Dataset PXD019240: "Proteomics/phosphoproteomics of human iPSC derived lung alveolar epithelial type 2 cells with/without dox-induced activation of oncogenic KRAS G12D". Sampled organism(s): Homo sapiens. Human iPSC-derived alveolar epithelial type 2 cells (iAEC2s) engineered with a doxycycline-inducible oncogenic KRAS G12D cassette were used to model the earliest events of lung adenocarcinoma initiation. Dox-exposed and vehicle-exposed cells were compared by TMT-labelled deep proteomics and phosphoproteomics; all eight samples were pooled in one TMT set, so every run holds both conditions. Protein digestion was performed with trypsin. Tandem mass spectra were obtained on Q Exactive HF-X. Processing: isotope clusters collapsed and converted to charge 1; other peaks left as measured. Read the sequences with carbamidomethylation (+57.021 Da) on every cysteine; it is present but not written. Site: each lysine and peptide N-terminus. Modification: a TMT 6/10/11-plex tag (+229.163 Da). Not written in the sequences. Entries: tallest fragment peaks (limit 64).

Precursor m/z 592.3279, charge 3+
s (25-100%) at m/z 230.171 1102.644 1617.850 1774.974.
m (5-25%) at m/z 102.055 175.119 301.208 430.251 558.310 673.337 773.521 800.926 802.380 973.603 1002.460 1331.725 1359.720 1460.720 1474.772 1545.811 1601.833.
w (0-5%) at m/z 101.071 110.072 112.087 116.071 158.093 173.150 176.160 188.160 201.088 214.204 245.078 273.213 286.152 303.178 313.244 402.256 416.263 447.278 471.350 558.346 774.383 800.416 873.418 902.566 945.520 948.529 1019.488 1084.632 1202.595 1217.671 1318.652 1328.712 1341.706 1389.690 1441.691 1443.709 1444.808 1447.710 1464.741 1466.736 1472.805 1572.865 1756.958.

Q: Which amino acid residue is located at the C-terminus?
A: Arginine [R].

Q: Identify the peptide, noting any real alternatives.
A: AEQDEAEKLQR, probability 99%

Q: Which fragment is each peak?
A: {"1774.97": "precursor", "230.17": "cleaved tag", "1102.64": "y7", "673.34": "b4", "175.12": "y1", "973.60": "y6", "1359.72": "b8", "430.25": "b2", "773.52": "y4", "301.21": "b1", "802.38": "b5", "102.06": "E immonium", "558.31": "b3", "1474.77": "y10", "1002.46": "b7", "1331.73": "a8", "1472.81": "b9", "273.21": "a1", "1444.81": "a9", "1217.67": "y8", "1084.63": "y7-18", "873.42": "b6", "158.09": "y1-17", "286.15": "y2-17", "112.09": "R-17 immonium", "303.18": "y2", "558.35": "internal AEK", "1328.71": "y9-17", "774.38": "a5", "402.26": "a2", "902.57": "y5", "416.26": "y3", "101.07": "Q immonium", "1341.71": "b8-18"}

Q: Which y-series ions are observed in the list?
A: y1, y2, y3, y4, y5, y6, y7, y8 and y10.

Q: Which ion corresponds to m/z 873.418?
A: The peak at m/z 873.418 belongs to b6, i.e. the first 6 residues (AEQDEA), charge 1+.